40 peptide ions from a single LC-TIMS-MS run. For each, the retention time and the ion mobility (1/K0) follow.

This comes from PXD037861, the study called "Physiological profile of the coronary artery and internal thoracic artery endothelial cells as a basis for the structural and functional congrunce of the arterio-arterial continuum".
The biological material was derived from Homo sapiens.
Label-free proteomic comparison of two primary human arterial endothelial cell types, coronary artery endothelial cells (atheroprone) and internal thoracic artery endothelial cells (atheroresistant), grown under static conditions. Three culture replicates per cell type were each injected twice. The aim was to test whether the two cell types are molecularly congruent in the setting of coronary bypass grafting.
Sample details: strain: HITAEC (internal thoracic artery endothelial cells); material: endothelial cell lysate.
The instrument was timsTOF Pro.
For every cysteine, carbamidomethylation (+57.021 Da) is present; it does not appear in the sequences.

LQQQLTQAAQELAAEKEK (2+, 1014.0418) RT 22.8 min; 1/K0 = 1.258
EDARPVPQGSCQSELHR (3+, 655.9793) RT 8.9 min; 1/K0 = 0.928
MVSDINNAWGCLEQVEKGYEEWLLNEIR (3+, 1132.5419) RT 46.9 min; 1/K0 = 1.101
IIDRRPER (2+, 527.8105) RT 6.1 min; 1/K0 = 0.883
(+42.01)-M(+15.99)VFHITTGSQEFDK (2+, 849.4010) RT 23.4 min; 1/K0 = 1.080
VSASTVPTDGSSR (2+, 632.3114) RT 8.5 min; 1/K0 = 0.928
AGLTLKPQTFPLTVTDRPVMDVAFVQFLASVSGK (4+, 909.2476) RT 46.5 min; 1/K0 = 1.129
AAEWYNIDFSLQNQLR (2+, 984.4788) RT 35.7 min; 1/K0 = 1.153
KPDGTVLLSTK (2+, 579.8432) RT 12.0 min; 1/K0 = 0.954
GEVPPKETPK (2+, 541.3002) RT 6.4 min; 1/K0 = 0.910
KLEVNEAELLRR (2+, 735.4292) RT 17.9 min; 1/K0 = 1.058
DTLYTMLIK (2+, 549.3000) RT 30.6 min; 1/K0 = 0.881
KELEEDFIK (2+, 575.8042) RT 15.9 min; 1/K0 = 0.925
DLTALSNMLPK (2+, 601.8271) RT 33.5 min; 1/K0 = 0.945
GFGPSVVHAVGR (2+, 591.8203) RT 16.0 min; 1/K0 = 0.946
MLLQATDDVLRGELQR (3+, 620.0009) RT 28.8 min; 1/K0 = 0.920
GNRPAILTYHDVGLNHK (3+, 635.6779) RT 15.7 min; 1/K0 = 0.943
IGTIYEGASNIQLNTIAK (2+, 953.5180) RT 27.3 min; 1/K0 = 1.170
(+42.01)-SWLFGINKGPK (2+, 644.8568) RT 33.7 min; 1/K0 = 0.995
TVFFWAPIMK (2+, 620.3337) RT 38.3 min; 1/K0 = 0.924
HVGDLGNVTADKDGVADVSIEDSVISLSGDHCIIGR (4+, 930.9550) RT 33.0 min; 1/K0 = 1.134
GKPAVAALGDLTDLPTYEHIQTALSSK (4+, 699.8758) RT 34.1 min; 1/K0 = 0.936
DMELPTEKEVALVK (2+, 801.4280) RT 24.2 min; 1/K0 = 1.096
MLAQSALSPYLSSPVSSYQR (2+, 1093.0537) RT 30.7 min; 1/K0 = 1.234
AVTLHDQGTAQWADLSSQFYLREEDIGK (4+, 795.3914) RT 32.4 min; 1/K0 = 1.020
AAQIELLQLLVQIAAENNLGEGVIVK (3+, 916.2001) RT 47.3 min; 1/K0 = 1.145
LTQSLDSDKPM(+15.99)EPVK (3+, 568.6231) RT 22.0 min; 1/K0 = 0.865
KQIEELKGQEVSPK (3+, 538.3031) RT 9.0 min; 1/K0 = 0.862
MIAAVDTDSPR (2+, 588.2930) RT 13.0 min; 1/K0 = 0.943
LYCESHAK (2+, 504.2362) RT 6.0 min; 1/K0 = 0.868
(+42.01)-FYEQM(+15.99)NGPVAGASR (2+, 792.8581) RT 10.3 min; 1/K0 = 1.030
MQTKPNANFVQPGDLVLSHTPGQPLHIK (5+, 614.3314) RT 26.5 min; 1/K0 = 0.941
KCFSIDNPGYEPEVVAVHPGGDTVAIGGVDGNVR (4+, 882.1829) RT 28.0 min; 1/K0 = 1.121
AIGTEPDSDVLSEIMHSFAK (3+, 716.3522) RT 41.5 min; 1/K0 = 0.973
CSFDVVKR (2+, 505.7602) RT 11.0 min; 1/K0 = 0.860
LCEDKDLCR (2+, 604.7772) RT 8.0 min; 1/K0 = 0.940
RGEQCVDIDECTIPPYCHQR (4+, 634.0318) RT 17.2 min; 1/K0 = 0.907
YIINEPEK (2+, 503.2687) RT 22.4 min; 1/K0 = 0.860
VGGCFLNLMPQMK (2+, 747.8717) RT 33.4 min; 1/K0 = 1.030
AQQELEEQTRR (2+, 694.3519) RT 7.1 min; 1/K0 = 0.984